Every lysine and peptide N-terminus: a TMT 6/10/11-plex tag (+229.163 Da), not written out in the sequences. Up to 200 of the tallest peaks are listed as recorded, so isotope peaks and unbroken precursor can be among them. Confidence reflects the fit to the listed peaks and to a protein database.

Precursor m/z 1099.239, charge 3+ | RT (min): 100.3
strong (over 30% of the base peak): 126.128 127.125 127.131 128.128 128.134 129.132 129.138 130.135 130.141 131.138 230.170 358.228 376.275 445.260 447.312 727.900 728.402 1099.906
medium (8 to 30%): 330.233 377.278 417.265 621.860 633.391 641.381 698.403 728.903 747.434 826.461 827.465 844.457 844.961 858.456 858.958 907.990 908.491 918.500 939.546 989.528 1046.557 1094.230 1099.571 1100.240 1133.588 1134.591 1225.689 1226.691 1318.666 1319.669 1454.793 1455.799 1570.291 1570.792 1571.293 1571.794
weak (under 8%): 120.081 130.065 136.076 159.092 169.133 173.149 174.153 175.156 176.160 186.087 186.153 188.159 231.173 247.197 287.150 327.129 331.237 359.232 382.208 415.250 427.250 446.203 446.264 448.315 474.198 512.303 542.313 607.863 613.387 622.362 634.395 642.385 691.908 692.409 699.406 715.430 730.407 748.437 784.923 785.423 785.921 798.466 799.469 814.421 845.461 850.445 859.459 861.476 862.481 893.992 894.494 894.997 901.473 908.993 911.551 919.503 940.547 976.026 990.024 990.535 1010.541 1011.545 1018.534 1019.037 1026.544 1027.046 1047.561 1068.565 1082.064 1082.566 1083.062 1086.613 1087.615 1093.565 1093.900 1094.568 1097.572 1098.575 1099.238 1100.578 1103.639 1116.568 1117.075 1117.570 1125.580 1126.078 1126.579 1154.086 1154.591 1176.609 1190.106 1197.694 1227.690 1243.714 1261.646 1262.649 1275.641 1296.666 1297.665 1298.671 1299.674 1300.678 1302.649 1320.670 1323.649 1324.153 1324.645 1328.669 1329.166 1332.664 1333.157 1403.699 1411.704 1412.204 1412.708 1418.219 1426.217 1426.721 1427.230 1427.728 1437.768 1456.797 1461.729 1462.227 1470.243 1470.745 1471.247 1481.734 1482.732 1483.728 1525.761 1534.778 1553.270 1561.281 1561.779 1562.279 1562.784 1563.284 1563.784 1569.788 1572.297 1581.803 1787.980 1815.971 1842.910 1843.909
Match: QSPVGQLFRPDNFVYGQSGAGNNWAK 99%
Calculated mass: 3294.6940 Da | Cleavages seen: 24 of 25 | Protein match: Tubulin beta chain (betaTub97EF, Q9VAX7) | Protein's organism: Drosophila melanogaster | Order not fixed by the main ion series: P10-D11
Fragment ions: 230.170 -> whole tag, 358.228 -> b1+, 376.275 -> y1+, 128.128 -> reporter ion, 130.135 -> reporter ion, 131.138 -> reporter ion, 130.141 -> reporter ion, 129.132 -> reporter ion, 129.138 -> reporter ion, 128.134 -> reporter ion, 127.125 -> reporter ion, 127.131 -> reporter ion, 445.260 -> b2+, 447.312 -> y2+, 126.128 -> reporter ion, 728.402 -> b11++ isotope, 727.900 -> b11++, 330.233 -> a1+, 633.391 -> y3+, 826.461 -> b6+, 417.265 -> a2+, 641.381 -> b4+, 747.434 -> y4+, 1225.689 -> b9-NH3+, 1046.557 -> y8+, 728.903 -> b11++ 2nd isotope, 918.500 -> y6+, 1133.588 -> y9+, 939.546 -> b7+, 1226.691 -> b9-NH3+ isotope, 1318.666 -> y11+, 858.456 -> b13++, 908.491 -> b14++ isotope, 844.457 -> y5-NH3+, 989.528 -> y7+, 858.958 -> b13++ isotope, 827.465 -> b6+ isotope, 1319.669 -> y11+ isotope, 698.403 -> b5+, 1134.591 -> y9+ isotope, 621.860 -> b9++, 1454.793 -> b11+, 1455.799 -> b11+ isotope, 1094.230 -> p-NH3+++ 2nd isotope, 907.990 -> b14++, 377.278 -> y1+ isotope, 919.503 -> y6+ isotope, 1482.732 -> y12+ isotope, 1093.900 -> p-NH3+++ isotope, 231.173 -> whole tag isotope, 634.395 -> y3+ isotope, 1086.613 -> b8+, 448.315 -> y2+ isotope, 1481.734 -> y12+, 327.129 -> PDN internal, 1047.561 -> y8+ isotope, 784.923 -> b12++, 1426.721 -> y24++ isotope, 613.387 -> a4+, 1082.566 -> b17++ isotope, 940.547 -> b7+ isotope, 785.423 -> b12++ isotope, 861.476 -> y5+, 1427.230 -> y24++ 2nd isotope, 1099.238 -> p+++, 990.535 -> y7+ isotope, 359.232 -> b1+ isotope, 1093.565 -> p-NH3+++, 748.437 -> y4+ isotope, 845.461 -> y5-NH3+ isotope, 159.092 -> W immonium, 1154.591 -> b19++ isotope, 908.993 -> b14++ 2nd isotope, 474.198 -> PDNF internal, 1087.615 -> b8+ isotope, 798.466 -> a6+, 120.081 -> F immonium, 642.385 -> b4+ isotope, 427.250 -> b2-H2O+, 446.264 -> b2+ isotope, 1324.153 -> b23-NH3++ isotope, 1082.064 -> b17++, 1083.062 -> b17++ 2nd isotope, 186.087 -> GQ internal, 622.362 -> b9++ isotope, 1094.568 -> p-NH3+++ 3rd isotope, 1427.728 -> y24++ 3rd isotope, 730.407 -> y4-NH3+, 785.921 -> b12++ 2nd isotope, 859.459 -> b13++ 2nd isotope, 699.406 -> b5+ isotope, 331.237 -> a1+ isotope, 799.469 -> a6+ isotope, 1320.670 -> y11+ 2nd isotope, 1426.217 -> y24++, 542.313 -> b3+, 862.481 -> y5+ isotope, 1125.580 -> b18++, 1116.568 -> y9-NH3+, 1456.797 -> b11+ 2nd isotope, 1126.078 -> b18++ isotope, 1261.646 -> y10+, 136.076 -> Y immonium, 1437.768 -> b11-NH3+, 901.473 -> y6-NH3+, 1227.690 -> b9-NH3+ 2nd isotope, 1117.570 -> y9-NH3+ isotope, 911.551 -> a7+, 1154.086 -> b19++, 1324.645 -> b23-NH3++ 2nd isotope, 382.208 -> PVGQ internal, 1126.579 -> b18++ 2nd isotope, 1483.728 -> y12+ 2nd isotope, 1262.649 -> y10+ isotope, 1323.649 -> b23-NH3++

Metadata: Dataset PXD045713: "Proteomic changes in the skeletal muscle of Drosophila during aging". Sample: Drosophila melanogaster. Conditions of this sample: run type: fraction series; strain: w1118; material: thorax (skeletal muscle), male; mixed conditions: age 1 week and 8 weeks; fraction: 7. Digest: trypsin. Note that the data were acquired on Orbitrap Fusion with HCD fragmentation.